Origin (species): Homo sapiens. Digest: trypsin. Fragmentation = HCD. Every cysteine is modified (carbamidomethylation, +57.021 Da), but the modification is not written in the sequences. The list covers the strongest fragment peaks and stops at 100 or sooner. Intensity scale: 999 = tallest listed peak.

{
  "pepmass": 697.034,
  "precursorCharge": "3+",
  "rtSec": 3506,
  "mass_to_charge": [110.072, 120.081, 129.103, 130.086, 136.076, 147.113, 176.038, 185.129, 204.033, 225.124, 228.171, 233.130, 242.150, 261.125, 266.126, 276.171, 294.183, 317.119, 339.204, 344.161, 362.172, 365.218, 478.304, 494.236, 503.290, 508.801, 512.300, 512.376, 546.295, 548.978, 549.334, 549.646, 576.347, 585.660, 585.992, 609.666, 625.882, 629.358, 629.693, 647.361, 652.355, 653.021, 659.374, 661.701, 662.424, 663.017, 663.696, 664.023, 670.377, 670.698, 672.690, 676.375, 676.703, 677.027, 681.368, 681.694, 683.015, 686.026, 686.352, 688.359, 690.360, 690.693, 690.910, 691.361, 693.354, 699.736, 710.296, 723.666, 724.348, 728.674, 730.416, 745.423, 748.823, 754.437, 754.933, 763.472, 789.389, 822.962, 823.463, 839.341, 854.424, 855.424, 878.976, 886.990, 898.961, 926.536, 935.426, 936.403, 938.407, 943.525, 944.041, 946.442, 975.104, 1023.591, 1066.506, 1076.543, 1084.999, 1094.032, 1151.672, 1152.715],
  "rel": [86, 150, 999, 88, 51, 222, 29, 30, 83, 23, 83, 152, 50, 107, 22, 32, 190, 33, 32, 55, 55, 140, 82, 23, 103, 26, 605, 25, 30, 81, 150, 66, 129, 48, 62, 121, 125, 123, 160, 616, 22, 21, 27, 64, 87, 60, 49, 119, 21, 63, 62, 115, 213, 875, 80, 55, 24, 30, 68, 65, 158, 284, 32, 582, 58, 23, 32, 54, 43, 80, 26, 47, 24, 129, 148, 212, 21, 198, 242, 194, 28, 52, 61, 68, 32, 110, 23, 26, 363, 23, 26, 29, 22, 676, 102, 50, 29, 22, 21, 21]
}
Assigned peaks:
- y(1)-H2O, 129.103
- y(9), 1023.591
- y(9)++, 512.300
- parent-NH3+++, 691.361
- b(7), 938.407
- y(14)++ M+1, 823.463
- y(1), 147.113
- y(7), 763.472
- y(14)++, 822.962
- b(6), 839.341
- y(2), 294.183
- y(16)+++ M+1, 629.693
- int(PY-CO), 233.130
- y(5), 549.334
- imm(F), 120.081
- y(13)++ M+1, 754.933
- y(3), 365.218
- y(13)++, 754.437
- y(10)++, 576.347
- y(11)++, 625.882
- y(16)+++, 629.358
- y(8), 926.536
- int(PY), 261.125
- y(9)-H2O++, 503.290
- b(8), 1066.506
- y(1)-NH3, 130.086
- y(6), 662.424
- imm(H), 110.072
- int(VK), 228.171
- y(4), 478.304
- y(14)+++, 548.978
- y(15)++, 886.990
- int(PYT-H2O), 344.161
- int(PYT), 362.172
- imm(Y), 136.076
- int(LQ), 242.150
- y(13)-H2O++, 745.423
- y(2)-H2O, 276.171
- b(5), 710.296
- int(LA), 185.129
- int(PYTLA), 546.295
- b(14)-NH3++, 854.424
- int(PYTLAL), 659.374
- int(HQEV), 494.236
- y(16)++, 943.525
- int(QH), 266.126
- y(10), 1151.672
Match: [Carbamyl]-CLQHQEVKPYTLALAFK
Conf.: 0.99
Formula: C95H149N25O26S; Calculated monoisotopic mass: 2088.0826 Da; Source protein: 5-formyltetrahydrofolate cyclo-ligase (MTHFS, P49914); Measured neutral mass: 2088.080 Da; Stretches of unproven order: none